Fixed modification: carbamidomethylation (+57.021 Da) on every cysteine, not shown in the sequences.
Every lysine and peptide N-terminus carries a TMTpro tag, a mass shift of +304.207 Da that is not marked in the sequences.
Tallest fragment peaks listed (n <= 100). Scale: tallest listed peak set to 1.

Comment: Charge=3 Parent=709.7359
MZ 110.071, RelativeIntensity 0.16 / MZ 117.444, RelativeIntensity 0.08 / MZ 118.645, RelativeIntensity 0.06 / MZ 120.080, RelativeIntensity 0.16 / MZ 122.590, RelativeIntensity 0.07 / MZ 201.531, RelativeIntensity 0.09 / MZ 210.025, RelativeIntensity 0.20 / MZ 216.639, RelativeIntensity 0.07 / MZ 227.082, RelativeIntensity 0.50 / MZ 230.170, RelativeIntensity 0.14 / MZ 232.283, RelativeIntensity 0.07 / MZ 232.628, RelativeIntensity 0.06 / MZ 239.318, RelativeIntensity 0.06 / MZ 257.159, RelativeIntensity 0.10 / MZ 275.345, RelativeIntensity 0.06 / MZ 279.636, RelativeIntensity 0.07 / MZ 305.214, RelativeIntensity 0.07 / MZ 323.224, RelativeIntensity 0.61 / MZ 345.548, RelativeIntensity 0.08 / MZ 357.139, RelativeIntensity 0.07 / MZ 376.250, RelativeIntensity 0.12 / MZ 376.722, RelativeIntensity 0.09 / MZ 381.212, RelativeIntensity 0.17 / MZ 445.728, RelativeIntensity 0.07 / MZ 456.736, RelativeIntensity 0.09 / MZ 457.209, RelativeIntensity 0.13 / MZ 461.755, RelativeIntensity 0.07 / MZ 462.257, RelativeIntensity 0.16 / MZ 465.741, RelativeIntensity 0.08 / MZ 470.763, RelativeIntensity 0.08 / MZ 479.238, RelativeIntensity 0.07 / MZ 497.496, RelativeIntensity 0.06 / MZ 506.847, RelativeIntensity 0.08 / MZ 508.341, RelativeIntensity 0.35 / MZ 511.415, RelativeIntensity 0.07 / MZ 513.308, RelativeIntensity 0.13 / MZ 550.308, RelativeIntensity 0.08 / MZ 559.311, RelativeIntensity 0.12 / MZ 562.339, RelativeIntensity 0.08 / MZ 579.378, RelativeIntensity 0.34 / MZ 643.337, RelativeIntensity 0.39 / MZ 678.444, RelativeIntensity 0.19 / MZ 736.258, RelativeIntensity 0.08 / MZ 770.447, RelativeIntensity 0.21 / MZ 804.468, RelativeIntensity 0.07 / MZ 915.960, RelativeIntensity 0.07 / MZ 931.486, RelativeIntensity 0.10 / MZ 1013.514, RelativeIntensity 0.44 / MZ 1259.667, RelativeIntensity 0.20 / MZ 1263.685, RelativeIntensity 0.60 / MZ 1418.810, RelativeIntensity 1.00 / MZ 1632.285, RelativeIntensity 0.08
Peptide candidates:
- AHLGSCTLGTFVAGK (very strong, 99%)
Modifications: only the fixed ones | Molecular formula: C82[13C]14H157N21[15N]4O26S | Monoisotopic mass: 2126.1803 Da | Matched intensity: 29% | Backbone bonds with an ion: 7 of 14 | Taxon: Rattus norvegicus | Neutral mass: 2126.186 Da
Ion assignments: imm. H 110.071, imm. F 120.080, b2(2+) 257.159, intact tag 305.214, b1 376.250, b5-H2O(2+) 376.722, b6-H2O(2+) 456.736, b6(2+) 465.741, y2 508.341, b2 513.308, y3 579.378, y4 678.444, b5 770.447, b7-H2O 1013.514

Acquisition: The biological material was derived from Rattus norvegicus. Sample conditions: material: primary neurons. Cleaved with trypsin. Instrument used: Orbitrap Exploris 480. The peak lists were processed by MaxQuant, which moves fragments of known charge to their 1+ m/z.